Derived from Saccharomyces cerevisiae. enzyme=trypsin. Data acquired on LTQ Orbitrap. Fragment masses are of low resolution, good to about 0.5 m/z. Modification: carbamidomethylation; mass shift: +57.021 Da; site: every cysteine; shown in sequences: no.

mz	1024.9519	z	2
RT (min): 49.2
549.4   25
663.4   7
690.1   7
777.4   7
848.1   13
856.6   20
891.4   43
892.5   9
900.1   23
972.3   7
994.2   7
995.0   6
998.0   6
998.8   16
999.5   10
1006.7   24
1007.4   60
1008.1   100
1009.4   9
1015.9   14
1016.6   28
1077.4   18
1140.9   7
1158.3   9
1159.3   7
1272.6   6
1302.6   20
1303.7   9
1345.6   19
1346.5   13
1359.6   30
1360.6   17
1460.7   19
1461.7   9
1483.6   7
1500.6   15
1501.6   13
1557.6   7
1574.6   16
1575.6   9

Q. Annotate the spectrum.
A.
549.4  y4
663.4  y5
777.4  y6
891.4  y7
1077.4  y8
1302.6  y10
1359.6  y11
1460.7  y12
1574.6  y13
856.6  y14^2
900.1  y15^2
690.1  b6
972.3  b9
1272.6  b11
1500.6  b13
1557.6  y13-NH3
1483.6  b13-NH3
1015.9  prec-H2O^2
892.5  y7 13C
1303.7  y10 13C
1360.6  y11 13C
1461.7  y12 13C
1501.6  b13 13C
1575.6  y13 13C

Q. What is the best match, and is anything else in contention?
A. YSSHNTGPQWNNNPYNR
Confidence in the match: very high, 99%

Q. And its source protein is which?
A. Splicing factor MUD2 (MUD2, P36084), residues 109 to 125.

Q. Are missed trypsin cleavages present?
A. No missed sites.

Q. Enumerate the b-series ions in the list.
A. b6, b9, b11 and b13.